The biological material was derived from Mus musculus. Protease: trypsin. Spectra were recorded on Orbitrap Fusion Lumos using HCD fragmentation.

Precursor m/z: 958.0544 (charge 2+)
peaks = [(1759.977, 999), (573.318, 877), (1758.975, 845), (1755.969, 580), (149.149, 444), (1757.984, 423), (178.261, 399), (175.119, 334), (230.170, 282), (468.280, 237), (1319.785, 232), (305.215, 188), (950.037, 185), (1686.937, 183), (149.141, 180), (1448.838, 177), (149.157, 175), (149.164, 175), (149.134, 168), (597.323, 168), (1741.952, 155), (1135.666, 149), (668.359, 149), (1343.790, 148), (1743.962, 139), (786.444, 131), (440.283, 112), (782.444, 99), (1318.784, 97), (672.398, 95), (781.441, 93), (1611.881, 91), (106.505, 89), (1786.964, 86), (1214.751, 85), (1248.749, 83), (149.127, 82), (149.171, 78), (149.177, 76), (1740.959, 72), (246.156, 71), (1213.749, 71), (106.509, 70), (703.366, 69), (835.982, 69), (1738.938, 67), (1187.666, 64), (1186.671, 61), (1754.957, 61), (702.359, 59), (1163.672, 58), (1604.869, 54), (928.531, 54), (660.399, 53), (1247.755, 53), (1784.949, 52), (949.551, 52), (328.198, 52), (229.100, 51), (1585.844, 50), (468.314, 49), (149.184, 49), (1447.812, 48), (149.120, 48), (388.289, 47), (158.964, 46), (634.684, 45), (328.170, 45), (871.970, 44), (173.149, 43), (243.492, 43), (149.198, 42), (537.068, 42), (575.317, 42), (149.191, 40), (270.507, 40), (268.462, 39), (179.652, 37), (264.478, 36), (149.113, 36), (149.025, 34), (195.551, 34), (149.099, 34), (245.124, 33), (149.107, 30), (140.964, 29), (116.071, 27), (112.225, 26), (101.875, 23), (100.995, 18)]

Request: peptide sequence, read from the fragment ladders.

Precursor: m/z 958.0544; charge: 2+; neutral mass: 1914.094 Da.

From the C-terminus, the y series, with water plus one proton (19.018) as its origin:
y1 175.119: +156.101 = R
y2 246.156: +71.037 = A
y? 573.318: +327.162 = a gap that this step does not resolve
y? 702.359: +129.041 = E
y? 1247.755: +545.396 = a gap consistent with K(+304.21) + L/I
y? 1318.784: +71.029 = A
y? 1447.812: +129.028 = E
From the end of the y ladder to the whole peptide (MH+): 467.29 = Y with the terminal +304.21

The b series is read from the N-terminus and starts from a proton (1.007):
b1 468.280: +467.273 = Y with the terminal +304.21
b2 597.323: +129.043 = E
b3 668.359: +71.036 = A
b4 781.441: +113.082 = L/I
b5 1213.749: +432.308 = K(+304.21)

Reading, N- to C-terminus: [TMTpro]-YEALK[TMTpro]E[327.162 Da]AR (unresolved stretches are given as masses). L is written for L/I.

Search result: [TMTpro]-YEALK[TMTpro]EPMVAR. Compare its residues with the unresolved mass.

327.162 = PMV (calculated 327.162)
Total: 1914.089 Da calculated, 1914.094 Da from the precursor.

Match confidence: very high
Matched peaks:
y_1: 175.119
y_2: 246.156
whole tag: 305.215
internal PMV: 328.170
y_3-NH3: 328.198
a_1: 440.283
b_1: 468.280
y_5: 573.318
b_2: 597.323
b_3: 668.359
y_6: 702.359
b_4: 781.441
prec-NH3²⁺: 949.551
b_5: 1213.749
b_5 13C: 1214.751
y_8: 1247.755
y_9: 1318.784
y_10: 1447.812
b_10: 1740.959